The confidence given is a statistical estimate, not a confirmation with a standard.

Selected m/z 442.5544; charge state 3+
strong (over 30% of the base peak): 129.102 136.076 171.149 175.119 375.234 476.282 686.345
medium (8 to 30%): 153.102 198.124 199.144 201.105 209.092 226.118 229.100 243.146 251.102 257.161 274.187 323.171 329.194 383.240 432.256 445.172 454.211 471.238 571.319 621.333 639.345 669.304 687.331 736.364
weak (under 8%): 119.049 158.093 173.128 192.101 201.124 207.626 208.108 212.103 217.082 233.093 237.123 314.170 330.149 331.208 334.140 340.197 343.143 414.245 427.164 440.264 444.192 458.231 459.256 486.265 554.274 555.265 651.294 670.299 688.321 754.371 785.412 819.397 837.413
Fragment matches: 175.119 y1, 274.187 y2, 375.234 y3, 476.282 y4, 639.345 y5, 754.371 y6, 243.146 b2, 340.197 b3, 471.238 b4, 158.093 y1-NH3, 257.161 y2-NH3, 459.256 y4-NH3, 621.333 y5-H2O, 736.364 y6-H2O, 837.413 y7-H2O, 226.118 b2-NH3, 323.171 b3-NH3, 454.211 b4-NH3, 554.274 b5-H2O, 555.265 b5-NH3, 669.304 b6-H2O, 173.128 internal TV-CO, 201.105 internal PM-CO, 201.124 internal TV, 212.103 internal NP, 217.082 internal TN[+0.9840], 229.100 internal PM, 330.149 internal PMT, 343.143 internal NPM, 444.192 internal NPMT, 445.172 internal PMTN[+0.9840], 136.076 imm. Y
Rank 1: KNPMTN[+0.9840]YTTVR (confidence 99%)
Calculated monoisotopic mass: 1324.6445 Da | Precursor mass error: -2.4 ppm | Organism: Homo sapiens | Order not shown by the fragments: K1-N2

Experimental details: Source organism: Homo sapiens. Proteins were cut into peptides with trypsin. Fragmentation by HCD.